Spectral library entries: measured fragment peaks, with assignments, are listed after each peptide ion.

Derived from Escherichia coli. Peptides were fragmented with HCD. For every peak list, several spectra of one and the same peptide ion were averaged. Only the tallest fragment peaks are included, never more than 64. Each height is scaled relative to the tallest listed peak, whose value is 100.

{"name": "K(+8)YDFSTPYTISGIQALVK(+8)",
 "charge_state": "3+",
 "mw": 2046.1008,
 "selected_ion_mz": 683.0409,
 "MZ": [90.0947,91.0544,101.0709,102.0550,110.0712,120.0806,129.1020,131.1175,136.0753,137.1031,137.1160,143.1175,147.1123,155.1266,157.1331,159.0912,169.1332,171.1123,183.1122,185.1275,185.1644,187.1435,200.1024,201.1228,218.1492,233.1277,235.1069,235.1184,242.1493,254.1946,261.1227,265.1173,279.0967,296.1596,299.1703,329.1812,343.1423,344.1595,367.2785,370.2074,386.2018,412.2179,415.2053,429.2459,438.3152,439.2289,457.2404,461.2487,483.2916,542.3286,549.3460,552.3126,560.3202,566.3735,568.2464,714.3308,722.3574,732.3421,736.4787,750.3529,787.3557,823.5106,900.4394,1093.5050],
 "intensity": [100.0,8.2,22.2,8.1,23.5,37.4,15.7,9.0,48.2,19.0,52.6,15.5,8.5,29.5,7.7,15.7,7.9,9.5,8.4,14.4,9.6,25.9,14.9,14.1,11.8,30.7,10.7,15.0,15.4,20.7,13.5,10.1,7.5,7.8,22.8,8.0,11.1,34.5,15.3,23.6,7.9,8.8,12.7,11.2,21.6,11.6,27.4,9.1,8.3,7.3,8.4,8.5,7.1,14.1,7.6,13.8,9.6,28.1,23.3,34.0,8.5,41.6,9.5,9.9],
 "ion": ["","","imm. Q","","","imm. F","","","imm. Y","","y(1)-H2O","","","y(1)","","","","","","","","","","","","","","","","y(2)","","","","","internal-GIQ","","","","y(3)","internal-GIQA","internal-SGIQ","","b(3)","","y(4)","","","","","","y(5)-NH3","","","y(5)","","","a(6)","b(6)-H2O","y(7)","b(6)","","y(8)","","b(9)-H2O"]}
Probability correct: 99%